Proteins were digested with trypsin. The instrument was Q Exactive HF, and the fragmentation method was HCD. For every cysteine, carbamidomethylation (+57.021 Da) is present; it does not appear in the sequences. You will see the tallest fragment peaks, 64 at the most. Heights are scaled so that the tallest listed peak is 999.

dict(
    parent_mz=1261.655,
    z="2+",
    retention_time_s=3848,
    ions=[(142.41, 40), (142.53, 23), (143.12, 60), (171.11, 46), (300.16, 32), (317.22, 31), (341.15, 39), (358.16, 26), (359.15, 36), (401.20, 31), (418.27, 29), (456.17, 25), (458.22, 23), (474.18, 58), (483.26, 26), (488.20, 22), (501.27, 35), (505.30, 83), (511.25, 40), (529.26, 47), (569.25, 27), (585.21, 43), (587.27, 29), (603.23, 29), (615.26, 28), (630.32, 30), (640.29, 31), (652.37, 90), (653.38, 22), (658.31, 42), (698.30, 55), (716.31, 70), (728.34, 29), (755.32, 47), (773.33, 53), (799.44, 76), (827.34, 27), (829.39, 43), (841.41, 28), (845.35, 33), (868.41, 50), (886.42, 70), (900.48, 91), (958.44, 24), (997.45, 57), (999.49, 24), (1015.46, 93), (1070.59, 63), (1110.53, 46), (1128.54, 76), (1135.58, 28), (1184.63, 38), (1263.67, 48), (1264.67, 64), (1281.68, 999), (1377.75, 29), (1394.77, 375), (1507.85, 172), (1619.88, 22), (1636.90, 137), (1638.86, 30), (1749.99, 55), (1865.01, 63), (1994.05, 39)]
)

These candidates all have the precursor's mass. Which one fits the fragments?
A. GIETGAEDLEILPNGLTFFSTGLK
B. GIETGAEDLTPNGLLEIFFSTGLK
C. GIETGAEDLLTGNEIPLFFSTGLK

A, that is, GIETGAEDLEILPNGLTFFSTGLK. Match counts for b and y ions: 25 for A, 17 for B and 18 for C.

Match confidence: 99%
What each peak is:
a2 143.12
b2 171.11
b3 300.16
y3 317.22
internal EDL 358.16
internal ETGA 359.15
b4 401.20
y4 418.27
b5 458.22
internal PNGLT 483.26
a6 501.27
y5 505.30
b6-H2O 511.25
b6 529.26
b7-H2O 640.29
y6 652.37
b7 658.31
b8-H2O 755.32
b8 773.33
y7 799.44
b9-H2O 868.41
b9 886.42
y8 900.48
b10-H2O 997.45
b10 1015.46
y10 1070.59
b11-H2O 1110.53
b11 1128.54
y11 1184.63
y12-H2O 1263.67
y12-NH3 1264.67
y12 1281.68
y13-NH3 1377.75
y13 1394.77
y14 1507.85
y15-NH3 1619.88
y15 1636.90
y16 1749.99
y17 1865.01
y18 1994.05